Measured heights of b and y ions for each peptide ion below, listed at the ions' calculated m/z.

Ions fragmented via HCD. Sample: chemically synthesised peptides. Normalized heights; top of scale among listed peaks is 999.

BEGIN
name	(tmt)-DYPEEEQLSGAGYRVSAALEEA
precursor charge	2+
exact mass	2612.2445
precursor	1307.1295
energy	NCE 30
#Mass	rel_int	Annotation
345.197	999	b(1)
508.260	809	b(2)
605.313	40	b(3)
734.356	230	b(4)
789.399	30	y(8)
863.398	270	b(5)
912.934	100	b(14)++
962.468	70	b(15)++
992.441	200	b(6)
1005.984	120	b(16)++
1041.503	100	b(17)++
1053.503	90	y(20)++
1077.021	210	b(18)++
1120.500	190	b(7)
1133.563	260	b(19)++
1135.035	70	y(21)++
1165.585	110	y(11)
1198.084	639	b(20)++
1233.584	150	b(8)
1236.622	40	y(12)
1262.606	679	b(21)++
1293.643	90	y(13)
1320.616	120	b(9)
1380.675	170	y(14)
1448.674	100	b(11)
1493.759	70	y(15)
1621.818	60	y(16)
1750.861	70	y(17)
END

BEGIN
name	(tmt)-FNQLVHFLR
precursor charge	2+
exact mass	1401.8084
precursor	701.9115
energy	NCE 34
#Mass	rel_int	Annotation
175.119	999	y(1)
288.203	120	y(2)
377.239	340	b(1)
435.271	120	y(3)
484.779	899	b(6)++
491.282	190	b(2)
513.796	70	y(8)++
558.314	460	b(7)++
572.330	210	y(4)
614.856	210	b(8)++
619.340	310	b(3)
671.399	230	y(5)
732.424	410	b(4)
784.483	140	y(6)
831.493	729	b(5)
912.541	120	y(7)
968.552	250	b(6)
1026.584	330	y(8)
1115.620	90	b(7)
1228.704	170	b(8)
END

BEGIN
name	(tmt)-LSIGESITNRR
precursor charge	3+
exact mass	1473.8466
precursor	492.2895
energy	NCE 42
#Mass	rel_int	Annotation
166.114	30	y(2)++
175.119	869	y(1)
223.135	20	y(3)++
273.659	70	y(4)++
330.201	50	y(5)++
331.220	30	y(2)
343.254	500	b(1)
373.717	370	y(6)++
430.286	999	b(2)
438.238	20	y(7)++
445.263	30	y(3)
466.749	90	y(8)++
523.291	70	y(9)++
543.370	270	b(3)
546.311	110	y(4)
566.807	200	y(10)++
600.392	569	b(4)
650.875	60	b(10)++
729.434	529	b(5)
746.427	30	y(6)
816.466	200	b(6)
932.491	40	y(8)
1132.607	20	y(10)
END

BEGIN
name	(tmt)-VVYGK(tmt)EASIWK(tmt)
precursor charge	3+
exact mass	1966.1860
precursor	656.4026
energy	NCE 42
#Mass	rel_int	Annotation
329.239	999	b(1)
376.276	659	y(1)
428.307	559	b(2)
503.328	80	b(5)++
562.355	619	y(2)
567.850	190	b(6)++
591.370	200	b(3)
603.368	170	b(7)++
646.884	410	b(8)++
648.392	80	b(4)
660.408	40	y(7)++
675.439	150	y(3)
688.919	160	y(8)++
703.426	150	b(9)++
762.471	190	y(4)
770.450	200	y(9)++
796.466	30	b(10)++
819.985	210	y(10)++
833.508	190	y(5)
962.551	130	y(6)
1005.650	20	b(5)
1205.729	20	b(7)
1292.761	30	b(8)
1376.830	20	y(8)
END

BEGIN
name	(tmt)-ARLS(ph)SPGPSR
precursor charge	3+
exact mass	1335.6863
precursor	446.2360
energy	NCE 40
#Mass	rel_int	Annotation
175.119	999	y(1)
229.158	729	b(2)++
257.143	250	y(5)++
262.151	40	y(2)
285.700	70	b(3)++
301.207	90	b(1)
359.204	240	y(3)
416.225	549	y(4)
457.308	40	b(2)
489.752	50	b(7)++
513.278	919	y(5)
600.310	200	y(6)
END

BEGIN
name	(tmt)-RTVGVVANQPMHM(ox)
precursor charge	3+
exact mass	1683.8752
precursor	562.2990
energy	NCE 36
#Mass	rel_int	Annotation
166.053	140	y(1)
244.163	10	b(2)++
303.112	280	y(2)
322.208	50	b(4)++
371.742	90	b(5)++
421.276	180	b(6)++
456.795	170	b(7)++
513.817	360	b(8)++
531.205	70	y(4)
577.846	999	b(9)++
626.372	190	b(10)++
643.409	20	b(4)
691.892	160	b(11)++
742.477	60	b(5)
841.546	30	b(6)
844.344	20	y(7)
912.583	20	b(7)
1026.626	70	b(8)
1154.684	40	b(9)
END

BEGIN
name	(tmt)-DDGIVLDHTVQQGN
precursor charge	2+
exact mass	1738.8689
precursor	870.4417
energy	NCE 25
#Mass	rel_int	Annotation
133.061	40	y(1)
190.082	50	y(2)
318.141	250	y(3)
345.197	120	b(1)
446.199	500	y(4)
460.224	310	b(2)
517.246	20	b(3)
545.268	110	y(5)
547.788	190	b(8)++
598.311	420	b(9)++
630.330	250	b(4)
646.315	130	y(6)
647.846	320	b(10)++
711.875	999	b(11)++
729.398	300	b(5)
775.904	989	b(12)++
783.374	250	y(7)
804.415	509	b(13)++
842.482	290	b(6)
898.401	130	y(8)
957.509	500	b(7)
1011.485	80	y(9)
1094.568	230	b(8)
1110.554	60	y(10)
1195.616	170	b(9)
1280.659	80	y(12)
1294.684	260	b(10)
1422.743	40	b(11)
END

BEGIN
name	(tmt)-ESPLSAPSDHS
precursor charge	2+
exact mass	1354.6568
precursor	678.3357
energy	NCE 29
#Mass	rel_int	Annotation
243.109	509	y(2)
358.136	60	y(3)
359.213	90	b(1)
445.168	40	y(4)
446.245	150	b(2)
542.221	739	y(5)
613.258	80	y(6)
625.814	869	b(10)++
743.414	300	b(5)
813.374	60	y(8)
814.451	899	b(6)
910.427	70	y(9)
998.536	80	b(8)
1113.562	999	b(9)
END

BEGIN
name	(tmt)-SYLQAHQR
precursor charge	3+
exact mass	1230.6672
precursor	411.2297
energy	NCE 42
#Mass	rel_int	Annotation
175.119	799	y(1)
220.622	180	y(3)++
303.178	250	y(2)
317.202	769	b(1)
440.236	220	y(3)
480.266	999	b(2)
511.274	250	y(4)
593.350	230	b(3)
639.332	120	y(5)
721.408	70	b(4)
END

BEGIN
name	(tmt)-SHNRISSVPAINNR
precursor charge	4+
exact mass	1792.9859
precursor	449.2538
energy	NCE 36
#Mass	rel_int	Annotation
175.119	250	y(1)
258.648	10	y(4)++
279.835	10	b(5)+++
289.162	80	y(2)
308.845	20	b(6)+++
317.202	30	b(1)
337.856	30	b(7)+++
342.693	350	y(6)++
362.706	130	b(4)++
403.205	619	y(3)
419.248	30	b(5)++
454.261	70	b(2)
462.764	140	b(6)++
506.280	999	b(7)++
516.289	659	y(4)
555.815	789	b(8)++
568.304	20	b(3)
587.326	709	y(5)
604.341	200	b(9)++
639.859	300	b(10)++
684.379	390	y(6)
1011.553	30	b(7)
END